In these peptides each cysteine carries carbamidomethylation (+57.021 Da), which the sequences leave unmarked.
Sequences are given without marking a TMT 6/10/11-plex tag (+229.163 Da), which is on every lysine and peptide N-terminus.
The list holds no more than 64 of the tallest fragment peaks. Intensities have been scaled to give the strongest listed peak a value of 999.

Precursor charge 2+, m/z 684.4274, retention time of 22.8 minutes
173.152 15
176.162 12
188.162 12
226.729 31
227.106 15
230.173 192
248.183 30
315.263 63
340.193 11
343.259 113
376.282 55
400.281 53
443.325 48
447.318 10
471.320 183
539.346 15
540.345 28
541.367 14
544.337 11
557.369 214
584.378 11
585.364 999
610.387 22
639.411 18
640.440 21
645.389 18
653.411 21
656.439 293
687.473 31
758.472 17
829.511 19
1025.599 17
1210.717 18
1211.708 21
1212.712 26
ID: LSNTLAYK (0.90)
Mods: only the fixed ones; Error: +12.9 ppm; Backbone bonds with an ion: 6 of 7; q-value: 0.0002; Measured neutral mass: 1366.840 Da
What each peak is:
173.152 15 none
176.162 12 none
188.162 12 none
226.729 31 none
227.106 15 none
230.173 192 tag ion
248.183 30 none
315.263 63 a1
340.193 11 none
343.259 113 b1
376.282 55 y1
400.281 53 none
443.325 48 none
447.318 10 none
471.320 183 none
539.346 15 y2
540.345 28 none
541.367 14 none
544.337 11 b3
557.369 214 none
584.378 11 none
585.364 999 none
610.387 22 y3
639.411 18 none
640.440 21 none
645.389 18 b4
653.411 21 none
656.439 293 none
687.473 31 none
758.472 17 b5
829.511 19 b6
1025.599 17 y7
1210.717 18 none
1211.708 21 none
1212.712 26 none

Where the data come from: Organism of origin: Arabidopsis thaliana. Sample details: material: whole seedlings. Digestion enzyme: trypsin. The fragmentation method was HCD, and the measurements were made on Q Exactive.